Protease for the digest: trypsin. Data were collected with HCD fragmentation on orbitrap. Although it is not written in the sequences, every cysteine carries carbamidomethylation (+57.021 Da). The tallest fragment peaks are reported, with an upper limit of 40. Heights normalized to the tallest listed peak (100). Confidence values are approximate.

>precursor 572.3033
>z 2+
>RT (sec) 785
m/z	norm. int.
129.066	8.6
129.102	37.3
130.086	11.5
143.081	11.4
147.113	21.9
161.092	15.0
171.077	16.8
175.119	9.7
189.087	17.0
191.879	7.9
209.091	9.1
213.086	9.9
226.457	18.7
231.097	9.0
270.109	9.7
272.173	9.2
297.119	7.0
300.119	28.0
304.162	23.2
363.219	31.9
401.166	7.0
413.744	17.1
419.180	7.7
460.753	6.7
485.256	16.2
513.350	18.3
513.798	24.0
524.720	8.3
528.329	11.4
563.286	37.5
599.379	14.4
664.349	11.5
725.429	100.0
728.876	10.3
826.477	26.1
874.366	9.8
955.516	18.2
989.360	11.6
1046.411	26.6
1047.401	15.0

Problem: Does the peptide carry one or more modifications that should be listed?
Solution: No, nothing to report.

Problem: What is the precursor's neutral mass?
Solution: In daltons, 1142.592, from (m/z − 1.00728) × 2.

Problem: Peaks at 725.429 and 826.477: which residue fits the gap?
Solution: Observed 101.048, residue mass 101.048, matched to threonine (T).

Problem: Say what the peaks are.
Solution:
175.119,y1 +R
272.173,y2 +P
513.350,y4 +IK
725.429,y6 +PD
363.219,y6++
826.477,y7 +T
413.744,y7++
955.516,y8 +E
189.087,b2 +ST
419.180,b4 +ET
485.256,b9++
171.077,b2-H2O
300.119,b3-H2O
401.166,b4-H2O
161.092,a2
213.086,int PD
231.097,int TE

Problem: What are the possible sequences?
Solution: STETPDIKPR
Match probability: 0.99

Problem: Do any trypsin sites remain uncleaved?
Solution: Zero missed sites.

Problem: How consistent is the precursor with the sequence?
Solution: m/z calculated: 572.3039. Resulting error: -1.0 ppm.

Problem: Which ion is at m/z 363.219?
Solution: At m/z 363.219 the ion is y6++, which denotes the last 6 residues (PDIKPR), charge 2+.